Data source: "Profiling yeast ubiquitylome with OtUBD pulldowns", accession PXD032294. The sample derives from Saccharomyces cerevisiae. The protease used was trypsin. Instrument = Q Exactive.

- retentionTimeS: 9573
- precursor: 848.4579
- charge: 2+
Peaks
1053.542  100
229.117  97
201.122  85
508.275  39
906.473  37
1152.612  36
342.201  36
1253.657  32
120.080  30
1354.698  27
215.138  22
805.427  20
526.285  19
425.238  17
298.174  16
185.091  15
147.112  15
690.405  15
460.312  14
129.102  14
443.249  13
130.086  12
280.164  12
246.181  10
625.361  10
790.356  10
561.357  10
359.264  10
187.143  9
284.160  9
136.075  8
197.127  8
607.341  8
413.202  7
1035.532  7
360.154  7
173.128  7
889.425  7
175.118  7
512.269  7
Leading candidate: DILTTVFTDETTLVK - near certain, 99%
Elemental formula: C76H126N16O27; Monoisotopic mass: 1694.8978 Da; Mass error: +2.0 ppm; Intensity explained: 80%; Cleavages seen: 13 of 14; Protein: Sulfite reductase [NADPH] subunit beta (MET5, P47169); Position in protein: 68-82; Species: Saccharomyces cerevisiae; Neutral mass: 1694.901 Da; Order not fixed by the main ion series: D1-I2
Marked peaks: 147.112 is y1, 246.181 is y2, 359.264 is y3, 460.312 is y4, 561.357 is y5, 690.405 is y6, 805.427 is y7, 906.473 is y8, 1053.542 is y9, 1152.612 is y10, 1253.657 is y11, 1354.698 is y12, 229.117 is b2, 342.201 is b3, 443.249 is b4, 129.102 is y1-H2O, 130.086 is y1-NH3, 1035.532 is y9-H2O, 425.238 is b4-H2O, 526.285 is b5-H2O, 201.122 is a2, 187.143 is internal LT-CO, 197.127 is internal LT-H2O, 215.138 is internal LT, 120.080 is F immonium